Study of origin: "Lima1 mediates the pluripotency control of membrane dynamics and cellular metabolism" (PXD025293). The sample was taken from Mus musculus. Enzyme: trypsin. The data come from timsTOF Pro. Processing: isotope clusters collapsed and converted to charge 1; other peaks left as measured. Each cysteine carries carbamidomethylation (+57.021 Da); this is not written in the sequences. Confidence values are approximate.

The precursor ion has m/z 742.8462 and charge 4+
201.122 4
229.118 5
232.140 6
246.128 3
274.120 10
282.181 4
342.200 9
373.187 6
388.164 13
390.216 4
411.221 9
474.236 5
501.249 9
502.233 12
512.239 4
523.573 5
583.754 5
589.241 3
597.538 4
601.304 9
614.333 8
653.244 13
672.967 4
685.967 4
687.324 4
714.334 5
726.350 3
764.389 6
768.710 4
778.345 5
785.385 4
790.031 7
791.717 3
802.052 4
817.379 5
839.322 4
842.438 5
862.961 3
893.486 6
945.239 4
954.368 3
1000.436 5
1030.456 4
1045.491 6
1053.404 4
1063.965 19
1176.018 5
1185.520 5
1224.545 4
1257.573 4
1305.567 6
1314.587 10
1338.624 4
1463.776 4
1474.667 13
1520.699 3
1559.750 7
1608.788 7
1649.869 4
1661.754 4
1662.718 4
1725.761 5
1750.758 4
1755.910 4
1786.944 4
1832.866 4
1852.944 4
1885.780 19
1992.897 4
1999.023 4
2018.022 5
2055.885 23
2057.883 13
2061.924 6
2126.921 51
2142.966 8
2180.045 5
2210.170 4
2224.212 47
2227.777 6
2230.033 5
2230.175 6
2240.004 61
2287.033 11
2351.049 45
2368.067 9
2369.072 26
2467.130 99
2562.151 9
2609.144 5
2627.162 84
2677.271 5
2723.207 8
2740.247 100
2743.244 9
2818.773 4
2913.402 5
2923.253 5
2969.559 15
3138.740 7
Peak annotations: y2+ +GR 232.14; y10++ 583.75; y15+ 1725.76; y16+ +C 1885.78; y18+ +GL 2055.89; y18+++ 685.97; y19+ +A 2126.92; y19++ 1063.97; y20+ +I 2240.00; y21+ +Q 2368.07; y21+++ 790.03; y22+ +V 2467.13; y23+ +C 2627.16; y24+ +L 2740.25; b2+ +DI 229.12; b3+ +L 342.20; b4+ +C 502.23; b5+ +V 601.30; b7+ +QI 842.44; b14+ 1608.79; y6-CH4SO+ 714.33; y15-CH4SO+ 1661.75; y21-NH3+ 2351.05; y21-NH3++ 1176.02; y23-H2O+ 2609.14; y23-NH3++ 1305.57; y24-NH3+ 2723.21; a2+ 201.12; a4+ 474.24; int(LC-CO) 246.13; int(LC) 274.12; int(LCV) 373.19; int(CVQ) 388.16; int(LCVQ) 501.25
Candidates:
1) DILCVQIAGLCHDLGHGPFSHM(ox)FDGR (99%)
Elemental formula: C128H194N38O38S3
Error: -0.7 ppm
Bond coverage: 12 of 25
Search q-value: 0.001
Protein match: Deoxynucleoside triphosphate triphosphohydrolase SAMHD1 (Samhd1, Q60710)
Residues the ladder does not order: D1-I2, G9-L10, H12-L14, G15-H16, G17-D24, G25-R26